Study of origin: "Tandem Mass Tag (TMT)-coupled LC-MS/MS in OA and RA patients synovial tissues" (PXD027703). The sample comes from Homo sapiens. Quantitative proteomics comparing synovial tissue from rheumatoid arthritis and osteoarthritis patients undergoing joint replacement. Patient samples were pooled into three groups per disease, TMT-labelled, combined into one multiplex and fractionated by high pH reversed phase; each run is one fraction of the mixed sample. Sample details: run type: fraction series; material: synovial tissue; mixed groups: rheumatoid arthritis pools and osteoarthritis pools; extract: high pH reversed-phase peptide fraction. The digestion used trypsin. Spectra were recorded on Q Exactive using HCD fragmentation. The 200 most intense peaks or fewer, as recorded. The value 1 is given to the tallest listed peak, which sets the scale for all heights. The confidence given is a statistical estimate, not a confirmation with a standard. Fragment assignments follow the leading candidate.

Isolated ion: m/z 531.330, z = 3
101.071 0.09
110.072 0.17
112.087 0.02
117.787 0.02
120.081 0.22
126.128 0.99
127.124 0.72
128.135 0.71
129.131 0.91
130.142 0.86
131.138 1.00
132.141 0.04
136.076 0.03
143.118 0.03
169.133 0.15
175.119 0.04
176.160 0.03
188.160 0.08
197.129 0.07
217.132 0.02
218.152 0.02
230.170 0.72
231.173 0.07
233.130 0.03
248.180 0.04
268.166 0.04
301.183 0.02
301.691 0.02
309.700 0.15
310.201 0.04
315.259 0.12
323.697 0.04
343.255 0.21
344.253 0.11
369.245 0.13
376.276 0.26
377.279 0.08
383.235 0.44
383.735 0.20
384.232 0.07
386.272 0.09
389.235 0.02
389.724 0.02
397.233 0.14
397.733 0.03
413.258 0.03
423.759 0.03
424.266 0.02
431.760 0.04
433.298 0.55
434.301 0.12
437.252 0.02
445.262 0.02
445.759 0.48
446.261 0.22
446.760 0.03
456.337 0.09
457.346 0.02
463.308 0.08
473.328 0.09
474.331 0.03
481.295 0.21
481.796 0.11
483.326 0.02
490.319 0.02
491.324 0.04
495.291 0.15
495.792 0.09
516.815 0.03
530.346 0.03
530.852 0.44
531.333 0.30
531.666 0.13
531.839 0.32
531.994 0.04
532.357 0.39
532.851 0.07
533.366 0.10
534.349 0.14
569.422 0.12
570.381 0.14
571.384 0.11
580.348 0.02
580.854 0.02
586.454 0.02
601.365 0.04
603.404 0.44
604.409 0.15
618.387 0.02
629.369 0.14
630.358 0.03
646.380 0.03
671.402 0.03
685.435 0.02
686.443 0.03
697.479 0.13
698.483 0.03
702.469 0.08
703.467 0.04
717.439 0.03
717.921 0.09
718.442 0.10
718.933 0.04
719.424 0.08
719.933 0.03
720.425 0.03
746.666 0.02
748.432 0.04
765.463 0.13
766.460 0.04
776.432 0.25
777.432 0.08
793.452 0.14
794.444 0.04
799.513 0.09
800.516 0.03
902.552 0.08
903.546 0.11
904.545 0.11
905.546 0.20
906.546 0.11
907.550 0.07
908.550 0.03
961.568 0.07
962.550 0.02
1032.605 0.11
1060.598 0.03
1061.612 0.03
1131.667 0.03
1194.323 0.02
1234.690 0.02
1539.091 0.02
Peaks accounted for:
imm R-NH3: 112.087
imm F: 120.081
reporter: 126.128
reporter: 127.124
reporter: 128.135
reporter: 129.131
reporter: 130.142
reporter: 131.138
reporter M+1: 132.141
imm Y: 136.076
whole tag: 230.170
whole tag M+1: 231.173
internal PVA: 268.166
b3(2+): 323.697
y1: 376.276
y1 M+1: 377.279
b1: 386.272
b4(2+): 397.233
b4(2+) M+1: 397.733
y2: 433.298
y2 M+1: 434.301
b5-NH3(2+): 437.252
b5(2+): 445.759
b5(2+) M+1: 446.261
b5(2+) M+2: 446.760
b2: 483.326
b6(2+): 495.291
b6(2+) M+1: 495.792
b8(2+): 580.348
b8(2+) M+1: 580.854
y4: 603.404
y4 M+1: 604.409
a3: 618.387
b3-NH3: 629.369
b3: 646.380
y5-NH3: 685.435
y5: 702.469
y5 M+1: 703.467
a4: 765.463
a4 M+1: 766.460
b4-NH3: 776.432
b4-NH3 M+1: 777.432
b4: 793.452
y6: 799.513
y6 M+1: 800.516
b7: 1060.598
Proposed peptides:
- [TMT6plex]-RPYFPVAVGK[TMT6plex] (99%)
PTMs: a TMT 6/10/11-plex tag on the N-terminus and a TMT 6/10/11-plex tag on K10 | Monoisotopic mass: 1590.9652 Da | Explained intensity: 59% | Bonds covered: 9 of 9 | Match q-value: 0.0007